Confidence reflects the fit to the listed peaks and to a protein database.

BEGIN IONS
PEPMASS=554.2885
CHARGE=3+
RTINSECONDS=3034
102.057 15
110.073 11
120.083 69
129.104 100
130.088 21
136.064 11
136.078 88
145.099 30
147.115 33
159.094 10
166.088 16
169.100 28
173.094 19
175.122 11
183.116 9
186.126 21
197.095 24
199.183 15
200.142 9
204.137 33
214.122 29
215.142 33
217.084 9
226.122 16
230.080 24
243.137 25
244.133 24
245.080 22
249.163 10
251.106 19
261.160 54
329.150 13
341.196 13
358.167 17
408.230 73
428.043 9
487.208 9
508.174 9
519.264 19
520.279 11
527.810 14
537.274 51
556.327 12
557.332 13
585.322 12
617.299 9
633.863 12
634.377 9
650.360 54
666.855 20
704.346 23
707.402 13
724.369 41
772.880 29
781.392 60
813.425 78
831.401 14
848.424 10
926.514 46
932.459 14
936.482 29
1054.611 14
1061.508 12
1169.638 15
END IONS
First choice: VNDYDKLYLEFGGK (prob. 0.99)
Monoisotopic mass: 1659.8144 Da
Precursor error: +17.6 ppm
Explained intensity: 72%
Bonds covered: 13 of 13
From protein: DUF1846 domain-containing protein (BTBSAS_50129, A0A1D2LNM7)
Residues: 23-36
Species: Brochothrix thermosphacta
Peak annotations: 147.115 -> y1 | 204.137 -> y2 | 261.160 -> y3 | 408.230 -> y4 | 537.274 -> y5 | 650.360 -> y6 | 813.425 -> y7 | 926.514 -> y8 | 1054.611 -> y9 | 527.810 -> y9++ | 1169.638 -> y10 | 585.322 -> y10++ | 666.855 -> y11++ | 724.369 -> y12++ | 781.392 -> y13++ | 214.122 -> b2 | 329.150 -> b3 | 848.424 -> b7 | 129.104 -> y1-H2O | 130.088 -> y1-NH3 | 244.133 -> y3-NH3 | 519.264 -> y5-H2O | 772.880 -> y13-NH3++ | 197.095 -> b2-NH3 | 831.401 -> b7-NH3 | 186.126 -> a2 | 215.142 -> internal-LE-CO | 230.080 -> internal-ND | 243.137 -> internal-LE | 508.174 -> internal-NDYD | 102.057 -> immonium E | 120.083 -> immonium F | 136.078 -> immonium Y

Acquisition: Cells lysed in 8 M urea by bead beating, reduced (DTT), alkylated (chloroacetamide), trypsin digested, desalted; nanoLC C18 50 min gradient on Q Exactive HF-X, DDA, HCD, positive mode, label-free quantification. Protease used: trypsin. Fragment spectra were generated by HCD and measured on Q Exactive HF-X.